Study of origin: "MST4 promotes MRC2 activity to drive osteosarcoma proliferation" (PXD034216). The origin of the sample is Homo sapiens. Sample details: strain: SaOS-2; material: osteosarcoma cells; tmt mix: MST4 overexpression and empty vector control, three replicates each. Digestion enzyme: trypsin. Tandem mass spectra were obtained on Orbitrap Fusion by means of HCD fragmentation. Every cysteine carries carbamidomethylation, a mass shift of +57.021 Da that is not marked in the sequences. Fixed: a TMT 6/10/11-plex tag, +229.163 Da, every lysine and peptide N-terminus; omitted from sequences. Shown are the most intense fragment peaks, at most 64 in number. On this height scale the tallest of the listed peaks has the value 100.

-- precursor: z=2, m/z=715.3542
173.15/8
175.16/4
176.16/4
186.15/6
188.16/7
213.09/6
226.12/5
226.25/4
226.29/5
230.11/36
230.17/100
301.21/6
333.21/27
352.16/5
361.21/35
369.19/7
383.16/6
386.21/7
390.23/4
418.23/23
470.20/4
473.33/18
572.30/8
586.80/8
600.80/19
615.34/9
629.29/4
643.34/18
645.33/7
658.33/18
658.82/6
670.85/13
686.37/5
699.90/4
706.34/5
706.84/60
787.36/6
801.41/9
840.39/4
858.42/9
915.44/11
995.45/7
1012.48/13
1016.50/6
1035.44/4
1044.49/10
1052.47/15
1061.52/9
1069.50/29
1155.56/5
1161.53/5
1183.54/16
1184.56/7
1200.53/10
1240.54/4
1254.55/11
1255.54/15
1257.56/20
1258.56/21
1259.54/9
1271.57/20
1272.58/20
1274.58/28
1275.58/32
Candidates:
- MGPGAASGGERPN [secure]
Formula: C55[13C]4H97N18[15N]O20S
Precursor mass error: -3.1 ppm
Intensity explained: 57%
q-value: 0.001
Observed mass: 1428.694 Da
Termini: one end was not made by the enzyme
Residues the ladder does not order: P3-G4, A6-S7, P12-N13
Annotation: 213.09 y2-NH3; 226.12 int(PGA); 230.11 y2; 230.17 intact tag; 333.21 a1; 361.21 b1; 369.19 y3-NH3; 386.21 y3; 390.23 a2; 418.23 b2; 572.30 b4; 600.80 b11++; 615.34 a5; 629.29 y6; 643.34 b5; 706.34 parent-H2O++; 706.84 parent-NH3++; 787.36 y8; 801.41 b7; 840.39 y9-H2O; 858.42 b8; 915.44 b9; 995.45 y11-NH3; 1012.48 y11; 1016.50 a10; 1044.49 b10; 1052.47 y12-NH3; 1069.50 y12